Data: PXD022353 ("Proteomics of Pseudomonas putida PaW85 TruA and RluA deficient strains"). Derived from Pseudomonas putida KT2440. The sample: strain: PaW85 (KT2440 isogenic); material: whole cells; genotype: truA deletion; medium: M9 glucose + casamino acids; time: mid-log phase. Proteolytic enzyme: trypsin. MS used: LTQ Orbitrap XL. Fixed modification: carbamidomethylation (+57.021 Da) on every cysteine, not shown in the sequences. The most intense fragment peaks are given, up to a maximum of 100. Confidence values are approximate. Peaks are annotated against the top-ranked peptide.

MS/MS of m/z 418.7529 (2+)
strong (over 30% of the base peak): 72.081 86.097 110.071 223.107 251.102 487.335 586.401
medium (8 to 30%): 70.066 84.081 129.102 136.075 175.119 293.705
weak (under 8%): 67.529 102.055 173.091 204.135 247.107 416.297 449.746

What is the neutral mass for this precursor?
The value is 835.491 Da, the product of (m/z − 1.00728) and 2.

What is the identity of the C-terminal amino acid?
Residue: arginine (R).

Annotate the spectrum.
{"V immonium": 72.081, "K-NH3 immonium": 84.081, "L/I immonium": 86.097, "Y immonium": 136.075, "y1": 175.119, "a2": 223.107, "b2": 251.102, "y5^2": 293.705, "y3": 416.297, "y4": 487.335, "y5": 586.401}

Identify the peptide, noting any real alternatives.
SYVAIKR
Certainty: very strong, 98%